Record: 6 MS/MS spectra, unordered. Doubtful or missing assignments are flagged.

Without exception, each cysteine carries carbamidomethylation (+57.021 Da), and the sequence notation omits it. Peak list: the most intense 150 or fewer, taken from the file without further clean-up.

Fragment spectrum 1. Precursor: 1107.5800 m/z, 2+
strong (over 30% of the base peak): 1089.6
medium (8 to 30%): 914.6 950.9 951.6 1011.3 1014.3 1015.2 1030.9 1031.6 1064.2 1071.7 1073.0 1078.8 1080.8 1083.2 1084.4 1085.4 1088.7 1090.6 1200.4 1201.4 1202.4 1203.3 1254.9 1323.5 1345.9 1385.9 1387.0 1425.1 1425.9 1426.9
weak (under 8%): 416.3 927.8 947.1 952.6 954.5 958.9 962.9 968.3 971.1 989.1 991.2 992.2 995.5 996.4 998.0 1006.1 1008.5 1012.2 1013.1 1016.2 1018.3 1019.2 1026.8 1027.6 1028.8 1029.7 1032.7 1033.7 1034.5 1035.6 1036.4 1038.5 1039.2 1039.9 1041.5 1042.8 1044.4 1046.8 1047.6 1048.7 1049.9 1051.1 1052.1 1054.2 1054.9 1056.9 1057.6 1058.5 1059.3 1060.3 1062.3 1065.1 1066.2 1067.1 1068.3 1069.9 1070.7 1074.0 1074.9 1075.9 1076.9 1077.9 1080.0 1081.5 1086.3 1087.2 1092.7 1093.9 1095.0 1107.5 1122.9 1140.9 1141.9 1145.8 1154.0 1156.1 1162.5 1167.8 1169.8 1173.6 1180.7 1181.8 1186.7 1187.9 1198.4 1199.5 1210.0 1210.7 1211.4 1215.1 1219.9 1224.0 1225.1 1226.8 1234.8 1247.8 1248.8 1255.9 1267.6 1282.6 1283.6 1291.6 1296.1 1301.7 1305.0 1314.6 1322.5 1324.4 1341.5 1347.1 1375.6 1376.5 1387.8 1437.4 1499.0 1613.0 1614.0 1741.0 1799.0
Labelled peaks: 416.3 is y4; 914.6 is y9; 1027.6 is y10 +L; 1254.9 is y12 +NL; 1385.9 is y13 +M; 1499.0 is y14 +L; 1613.0 is y15 +N; 1741.0 is y17 +GA; 1799.0 is b18; 1028.8 is y10 13C; 1255.9 is y12 13C; 1387.0 is y13 13C; 1614.0 is y15 13C
Best match: TPGFAGANLMNLLNEAAILAGR - good
Precursor mass error: -7.8 ppm
Explained intensity: 7%
Bond coverage: 8 of 21
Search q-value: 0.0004
Species: Chlamydomonas reinhardtii
Observed mass: 2213.145 Da
Residues the ladder does not order: T1-A5, G6-A7, N11-L12, N14-I18, L19-R22

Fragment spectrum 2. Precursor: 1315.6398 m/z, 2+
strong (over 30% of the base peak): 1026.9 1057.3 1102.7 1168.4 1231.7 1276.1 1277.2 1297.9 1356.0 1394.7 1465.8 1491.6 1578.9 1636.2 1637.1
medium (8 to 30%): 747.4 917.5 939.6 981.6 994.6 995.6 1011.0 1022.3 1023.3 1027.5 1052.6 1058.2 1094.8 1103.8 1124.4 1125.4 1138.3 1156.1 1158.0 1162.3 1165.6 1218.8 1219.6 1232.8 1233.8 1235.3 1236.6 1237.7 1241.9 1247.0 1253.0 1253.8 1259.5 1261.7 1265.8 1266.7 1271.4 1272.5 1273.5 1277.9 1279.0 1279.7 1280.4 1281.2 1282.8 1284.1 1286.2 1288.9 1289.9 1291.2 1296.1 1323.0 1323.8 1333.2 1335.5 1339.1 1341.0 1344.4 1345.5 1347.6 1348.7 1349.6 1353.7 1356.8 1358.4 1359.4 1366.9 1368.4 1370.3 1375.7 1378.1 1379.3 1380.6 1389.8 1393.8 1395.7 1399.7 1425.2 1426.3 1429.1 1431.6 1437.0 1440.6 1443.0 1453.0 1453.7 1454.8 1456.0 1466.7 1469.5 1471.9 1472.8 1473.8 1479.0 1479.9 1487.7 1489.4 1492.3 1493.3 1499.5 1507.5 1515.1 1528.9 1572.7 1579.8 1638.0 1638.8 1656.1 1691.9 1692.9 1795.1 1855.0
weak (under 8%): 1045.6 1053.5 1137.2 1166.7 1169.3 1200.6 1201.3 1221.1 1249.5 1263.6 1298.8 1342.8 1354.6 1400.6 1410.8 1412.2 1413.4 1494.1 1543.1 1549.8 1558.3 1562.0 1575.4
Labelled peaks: 747.4 is y6; 917.5 is y8 +GL; 1045.6 is y9 +Q; 1102.7 is y10 +G; 1231.7 is y11 +E; 1394.7 is y12 +Y; 1465.8 is y13 +A; 1578.9 is y14 +L; 1691.9 is y15 +L; 1855.0 is y16 +Y; 939.6 is b10; 1052.6 is b11 +L; 1165.6 is b12 +L; 1236.6 is b13 +A; 1528.9 is b15 +YE; 1053.5 is b11 13C; 1103.8 is y10 13C; 1166.7 is b12 13C; 1232.8 is y11 13C; 1237.7 is b13 13C; 1395.7 is y12 13C; 1466.7 is y13 13C; 1579.8 is y14 13C; 1692.9 is y15 13C
Best match: FGGAAAGPFYLLAYEGQGLEDNTLR - good
Precursor mass error: -6.2 ppm
Explained intensity: 24%
Bond coverage: 10 of 24
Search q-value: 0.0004
Species: Chlamydomonas reinhardtii
Observed mass: 2629.265 Da
Residues the ladder does not order: F1-F9, G18-L19, E20-R25

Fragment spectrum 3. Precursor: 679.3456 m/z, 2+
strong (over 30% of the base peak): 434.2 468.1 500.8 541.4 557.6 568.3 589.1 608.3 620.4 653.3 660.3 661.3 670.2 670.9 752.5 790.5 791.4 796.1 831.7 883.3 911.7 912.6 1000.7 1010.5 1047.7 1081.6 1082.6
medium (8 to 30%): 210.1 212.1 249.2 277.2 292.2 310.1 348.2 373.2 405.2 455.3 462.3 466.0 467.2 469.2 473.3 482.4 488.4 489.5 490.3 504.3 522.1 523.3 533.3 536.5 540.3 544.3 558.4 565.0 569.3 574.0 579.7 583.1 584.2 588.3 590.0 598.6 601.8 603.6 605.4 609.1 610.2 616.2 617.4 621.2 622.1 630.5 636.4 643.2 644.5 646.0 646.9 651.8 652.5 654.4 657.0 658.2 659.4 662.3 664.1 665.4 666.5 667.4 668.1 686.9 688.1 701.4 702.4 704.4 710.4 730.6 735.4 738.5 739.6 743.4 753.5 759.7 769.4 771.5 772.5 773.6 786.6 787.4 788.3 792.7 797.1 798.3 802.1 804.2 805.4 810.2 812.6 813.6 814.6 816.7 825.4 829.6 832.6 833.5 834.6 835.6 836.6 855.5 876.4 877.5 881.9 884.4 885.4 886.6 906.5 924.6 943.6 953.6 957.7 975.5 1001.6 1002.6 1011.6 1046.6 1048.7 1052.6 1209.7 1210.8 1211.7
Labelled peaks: 434.2 is y3 +QMR; 533.3 is y4 +V; 620.4 is y5 +S; 790.5 is y7 +LG; 953.6 is y8 +Y; 1010.5 is y9 +G; 1081.6 is y10 +A; 541.4 is y10^2+; 277.2 is b2 +YI; 348.2 is b3 +A; 405.2 is b4 +G; 568.3 is b5 +Y; 738.5 is b7 +LG; 825.4 is b8 +S; 924.6 is b9 +V; 1052.6 is b10 +Q; 659.4 is y6-H2O; 906.5 is b9-H2O; 249.2 is a2; 670.2 is parent-H2O^2+; 569.3 is b5 13C; 739.6 is b7 13C; 791.4 is y7 13C; 1011.6 is y9 13C; 1082.6 is y10 13C
Best match: YIAGYLGSVQMR - firm
Precursor mass error: -6.9 ppm
Explained intensity: 26%
Bond coverage: 8 of 11
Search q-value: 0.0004
Species: Chlamydomonas reinhardtii
Observed mass: 1356.677 Da
Residues the ladder does not order: Y1-I2, L6-G7, M11-R12

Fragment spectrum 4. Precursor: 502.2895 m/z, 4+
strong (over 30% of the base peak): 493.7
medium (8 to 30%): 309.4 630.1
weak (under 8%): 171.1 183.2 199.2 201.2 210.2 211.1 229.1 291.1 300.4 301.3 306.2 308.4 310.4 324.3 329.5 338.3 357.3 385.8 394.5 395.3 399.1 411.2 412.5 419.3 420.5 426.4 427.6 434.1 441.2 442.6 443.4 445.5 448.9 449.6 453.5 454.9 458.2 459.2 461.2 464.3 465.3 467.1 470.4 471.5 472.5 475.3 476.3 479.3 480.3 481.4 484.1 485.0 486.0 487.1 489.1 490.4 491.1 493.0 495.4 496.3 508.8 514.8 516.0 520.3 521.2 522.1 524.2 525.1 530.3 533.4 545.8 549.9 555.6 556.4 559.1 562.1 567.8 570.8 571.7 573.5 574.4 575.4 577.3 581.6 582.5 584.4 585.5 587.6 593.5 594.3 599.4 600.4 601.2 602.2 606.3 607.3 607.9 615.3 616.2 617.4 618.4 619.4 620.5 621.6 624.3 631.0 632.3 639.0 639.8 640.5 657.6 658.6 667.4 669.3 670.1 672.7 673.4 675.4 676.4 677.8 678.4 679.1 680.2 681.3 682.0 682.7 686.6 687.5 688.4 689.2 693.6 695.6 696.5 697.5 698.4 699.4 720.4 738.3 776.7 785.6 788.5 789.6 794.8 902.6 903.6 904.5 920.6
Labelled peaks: 617.4 is y5; 309.4 is y5^2+; 639.0 is b11^2+; 695.6 is b12^2+ +I; 464.3 is b12^3+; 630.1 is b11-H2O^2+; 686.6 is b12-H2O^2+; 618.4 is y5 13C
Best match: EVLHLTLNKDLIPTLMR - tentative
Observed mass: 2005.129 Da

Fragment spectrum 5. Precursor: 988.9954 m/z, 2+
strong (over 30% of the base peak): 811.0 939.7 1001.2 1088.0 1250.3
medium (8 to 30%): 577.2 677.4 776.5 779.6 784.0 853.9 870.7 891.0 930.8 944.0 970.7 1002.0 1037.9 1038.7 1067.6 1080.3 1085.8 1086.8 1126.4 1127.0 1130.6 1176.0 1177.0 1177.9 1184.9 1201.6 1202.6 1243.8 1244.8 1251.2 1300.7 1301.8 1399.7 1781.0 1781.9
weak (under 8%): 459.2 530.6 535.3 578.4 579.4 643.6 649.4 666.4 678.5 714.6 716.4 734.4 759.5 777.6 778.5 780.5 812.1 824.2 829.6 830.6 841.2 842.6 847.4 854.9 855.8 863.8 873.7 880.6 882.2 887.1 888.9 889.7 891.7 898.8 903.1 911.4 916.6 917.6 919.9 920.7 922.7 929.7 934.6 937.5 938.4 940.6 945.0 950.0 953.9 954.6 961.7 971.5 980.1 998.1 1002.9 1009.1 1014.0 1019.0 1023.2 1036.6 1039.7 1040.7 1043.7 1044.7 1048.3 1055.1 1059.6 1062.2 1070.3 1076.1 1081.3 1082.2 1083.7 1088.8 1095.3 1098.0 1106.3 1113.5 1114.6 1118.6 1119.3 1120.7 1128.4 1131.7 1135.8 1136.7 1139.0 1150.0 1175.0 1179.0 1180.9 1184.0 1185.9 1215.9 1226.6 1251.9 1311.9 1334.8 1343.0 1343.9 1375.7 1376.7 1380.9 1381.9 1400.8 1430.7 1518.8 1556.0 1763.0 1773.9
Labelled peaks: 535.3 is y5; 666.4 is y6 +M; 779.6 is y7 +I; 880.6 is y8 +T; 937.5 is y9 +G; 1038.7 is y10 +T; 1201.6 is y11 +Y; 1300.7 is y12 +V; 1399.7 is y13 +V; 1781.0 is y17; 891.0 is y17^2+; 677.4 is b7; 776.5 is b8 +V; 1040.7 is b10 +YT; 1311.9 is b13 +GTI; 1773.9 is b17; 1763.0 is y17-H2O; 759.5 is b8-NH3; 939.7 is y18^2+ or b9; 678.5 is b7 13C; 777.6 is b8 13C; 780.5 is y7 13C; 938.4 is y9 13C; 1039.7 is y10 13C; 1202.6 is y11 13C; 1301.8 is y12 13C; 1400.8 is y13 13C; 1781.9 is y17 13C
Best match: VPPNGLVVYTGTIMTDDGK - good
Precursor mass error: -8.2 ppm
Explained intensity: 28%
Bond coverage: 11 of 18
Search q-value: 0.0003
Species: Chlamydomonas reinhardtii
Observed mass: 1975.976 Da
Residues the ladder does not order: V1-P2, P3-L6, T15-D17, G18-K19

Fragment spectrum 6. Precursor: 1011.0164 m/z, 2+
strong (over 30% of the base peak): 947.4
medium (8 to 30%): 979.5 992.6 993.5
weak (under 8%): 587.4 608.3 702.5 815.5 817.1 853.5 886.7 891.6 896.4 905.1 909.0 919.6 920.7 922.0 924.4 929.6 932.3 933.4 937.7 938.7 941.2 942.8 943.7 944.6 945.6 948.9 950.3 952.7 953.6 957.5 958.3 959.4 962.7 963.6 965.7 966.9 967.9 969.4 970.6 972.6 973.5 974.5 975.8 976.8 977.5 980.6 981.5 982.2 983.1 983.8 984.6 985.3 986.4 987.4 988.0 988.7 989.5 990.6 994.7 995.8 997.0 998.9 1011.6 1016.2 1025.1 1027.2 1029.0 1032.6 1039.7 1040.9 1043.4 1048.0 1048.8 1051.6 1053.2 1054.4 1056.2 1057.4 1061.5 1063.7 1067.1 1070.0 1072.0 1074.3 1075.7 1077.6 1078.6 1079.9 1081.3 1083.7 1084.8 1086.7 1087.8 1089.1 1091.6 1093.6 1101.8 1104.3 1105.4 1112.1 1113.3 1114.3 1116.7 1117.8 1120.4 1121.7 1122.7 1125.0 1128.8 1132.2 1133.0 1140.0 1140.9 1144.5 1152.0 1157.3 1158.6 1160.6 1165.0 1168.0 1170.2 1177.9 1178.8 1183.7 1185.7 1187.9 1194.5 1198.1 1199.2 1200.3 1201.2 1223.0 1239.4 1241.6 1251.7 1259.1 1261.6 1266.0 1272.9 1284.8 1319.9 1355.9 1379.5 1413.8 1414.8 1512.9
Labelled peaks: 587.4 is y6; 815.5 is y8 +LD; 944.6 is y9 +E; 1413.8 is y14; 1512.9 is y15 +V; 947.4 is y18^2+ +PPW; 608.3 is b6; 1077.6 is b11; 1414.8 is y14 13C
Best match: GAPPWVGDLLAELDAAAQAR - good
Precursor mass error: -9.7 ppm
Explained intensity: 23%
Bond coverage: 6 of 19
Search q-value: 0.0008
Species: Chlamydomonas reinhardtii
Observed mass: 2020.018 Da
Residues the ladder does not order: G1-A2, P3-W5, G7-A11, L13-D14, A15-R20

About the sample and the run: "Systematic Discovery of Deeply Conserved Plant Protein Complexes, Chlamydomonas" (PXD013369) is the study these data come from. Material from Chlamydomonas reinhardtii was analysed. Co-fractionation mass spectrometry (CF-MS) of Chlamydomonas reinhardtii native protein extracts, used to find conserved plant protein complexes. Whole-organism extract of strain UTEX 90 was separated by size exclusion and by ion exchange chromatography. An attempted nuclear extract of the cell-wall-less strain UTEX 2337 was separated by size exclusion. Each fraction was analysed by LC-MS/MS. Sample details: run type: fraction series; strain: UTEX 2337 (cell wall-less); material: whole cells; extract: nuclear extract (CelLytic PN kit); method: size exclusion fractionation (BioSep-SEC-s4000), Orbitrap Fusion; fraction: 34. Digestion enzyme: trypsin. Expect fragment mass errors of up to 0.5 m/z.